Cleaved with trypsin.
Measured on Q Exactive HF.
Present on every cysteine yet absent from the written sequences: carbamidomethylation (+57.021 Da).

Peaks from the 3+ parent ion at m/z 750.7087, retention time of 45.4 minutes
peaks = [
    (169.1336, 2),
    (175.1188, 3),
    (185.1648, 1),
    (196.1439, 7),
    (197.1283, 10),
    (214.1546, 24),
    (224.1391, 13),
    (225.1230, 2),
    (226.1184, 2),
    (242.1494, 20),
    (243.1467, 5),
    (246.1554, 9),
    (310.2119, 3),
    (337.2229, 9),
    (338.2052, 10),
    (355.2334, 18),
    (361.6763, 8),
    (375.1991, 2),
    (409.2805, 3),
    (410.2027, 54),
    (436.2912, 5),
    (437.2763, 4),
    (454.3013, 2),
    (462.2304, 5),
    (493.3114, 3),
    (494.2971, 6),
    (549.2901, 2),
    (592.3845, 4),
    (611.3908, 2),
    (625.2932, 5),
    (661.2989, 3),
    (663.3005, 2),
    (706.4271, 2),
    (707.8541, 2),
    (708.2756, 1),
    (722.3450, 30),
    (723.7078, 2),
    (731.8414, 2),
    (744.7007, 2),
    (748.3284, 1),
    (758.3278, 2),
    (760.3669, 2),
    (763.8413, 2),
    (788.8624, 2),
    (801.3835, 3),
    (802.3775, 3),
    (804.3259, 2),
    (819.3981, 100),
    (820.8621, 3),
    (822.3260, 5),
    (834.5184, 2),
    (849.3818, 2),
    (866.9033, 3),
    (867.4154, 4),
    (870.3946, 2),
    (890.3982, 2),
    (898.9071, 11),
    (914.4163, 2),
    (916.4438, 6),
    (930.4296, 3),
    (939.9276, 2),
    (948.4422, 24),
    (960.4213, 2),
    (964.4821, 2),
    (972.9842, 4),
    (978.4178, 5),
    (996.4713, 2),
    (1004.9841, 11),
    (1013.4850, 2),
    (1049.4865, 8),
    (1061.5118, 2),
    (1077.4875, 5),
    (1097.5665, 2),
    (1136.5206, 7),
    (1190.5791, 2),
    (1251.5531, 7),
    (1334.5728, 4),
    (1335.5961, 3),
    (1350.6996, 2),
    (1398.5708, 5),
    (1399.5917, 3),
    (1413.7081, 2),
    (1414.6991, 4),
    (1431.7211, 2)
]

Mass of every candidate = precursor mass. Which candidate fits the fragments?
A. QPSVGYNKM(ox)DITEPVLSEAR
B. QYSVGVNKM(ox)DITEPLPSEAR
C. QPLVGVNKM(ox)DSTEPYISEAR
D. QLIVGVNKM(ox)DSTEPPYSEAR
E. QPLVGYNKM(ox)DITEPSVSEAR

Candidate D: QLIVGVNKM(ox)DSTEPPYSEAR. Matched b and y fragment ions: 9 for A, 5 for B, 7 for C, 23 for D and 6 for E.

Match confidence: 99%
What each peak is: [(175.1188, "y1"), (214.1546, "a2"), (224.1391, "b2-H2O"), (225.1230, "b2-NH3"), (242.1494, "b2"), (243.1467, "NK internal"), (246.1554, "y2"), (337.2229, "b3-H2O"), (338.2052, "b3-NH3"), (355.2334, "b3"), (361.6763, "y6²⁺"), (375.1991, "y3"), (410.2027, "y7²⁺"), (436.2912, "b4-H2O"), (437.2763, "b4-NH3"), (454.3013, "b4"), (462.2304, "y4"), (493.3114, "b5-H2O"), (494.2971, "b5-NH3"), (549.2901, "b10-NH3²⁺"), (592.3845, "b6-H2O"), (625.2932, "y5"), (706.4271, "b7-H2O"), (722.3450, "y6"), (731.8414, "y13-CH4SO²⁺"), (744.7007, "precursor-H2O³⁺"), (763.8413, "y13²⁺"), (788.8624, "y14-CH4SO²⁺"), (801.3835, "y7-H2O"), (802.3775, "y7-NH3"), (819.3981, "y7"), (820.8621, "y14²⁺"), (834.5184, "b8-H2O"), (866.9033, "y16-CH4SO²⁺"), (870.3946, "y15²⁺"), (890.3982, "y16-NH3²⁺"), (898.9071, "y16²⁺"), (930.4296, "y8-H2O"), (939.9276, "y17-NH3²⁺"), (948.4422, "y8"), (972.9842, "y18-CH4SO²⁺"), (996.4713, "y18-NH3²⁺"), (1004.9841, "y18²⁺"), (1049.4865, "y9"), (1097.5665, "b10-NH3"), (1136.5206, "y10"), (1251.5531, "y11"), (1398.5708, "y12"), (1413.7081, "b13-H2O"), (1431.7211, "b13")]